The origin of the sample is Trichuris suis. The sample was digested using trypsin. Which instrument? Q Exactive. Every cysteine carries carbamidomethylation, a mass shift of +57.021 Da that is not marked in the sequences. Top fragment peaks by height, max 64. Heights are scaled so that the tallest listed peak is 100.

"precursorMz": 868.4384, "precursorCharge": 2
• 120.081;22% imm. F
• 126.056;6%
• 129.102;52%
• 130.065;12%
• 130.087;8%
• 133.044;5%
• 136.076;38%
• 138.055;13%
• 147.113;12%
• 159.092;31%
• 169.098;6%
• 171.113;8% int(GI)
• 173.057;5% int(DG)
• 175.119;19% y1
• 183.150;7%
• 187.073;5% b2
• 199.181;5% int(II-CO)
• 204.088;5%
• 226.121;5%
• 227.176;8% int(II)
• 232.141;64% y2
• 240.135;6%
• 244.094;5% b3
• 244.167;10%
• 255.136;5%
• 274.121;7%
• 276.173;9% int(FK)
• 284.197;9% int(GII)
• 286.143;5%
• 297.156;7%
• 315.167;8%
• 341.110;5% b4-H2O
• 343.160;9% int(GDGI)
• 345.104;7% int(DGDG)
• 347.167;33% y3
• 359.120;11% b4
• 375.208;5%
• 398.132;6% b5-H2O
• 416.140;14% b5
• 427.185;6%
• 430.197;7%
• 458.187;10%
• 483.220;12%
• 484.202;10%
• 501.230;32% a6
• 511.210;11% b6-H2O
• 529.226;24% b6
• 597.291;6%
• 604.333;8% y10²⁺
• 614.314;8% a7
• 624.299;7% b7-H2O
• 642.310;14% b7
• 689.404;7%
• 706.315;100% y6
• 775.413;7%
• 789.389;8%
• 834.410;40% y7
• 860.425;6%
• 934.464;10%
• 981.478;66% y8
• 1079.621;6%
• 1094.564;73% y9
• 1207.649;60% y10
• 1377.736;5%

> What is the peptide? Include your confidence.
ADGDGIILFKPFDDGR
Confidence: 99%

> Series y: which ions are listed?
y1, y2, y3, y6, y7, y8, y9 and y10.

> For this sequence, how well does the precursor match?
Referenced to the computed m/z of 868.4361, the error is +2.6 ppm.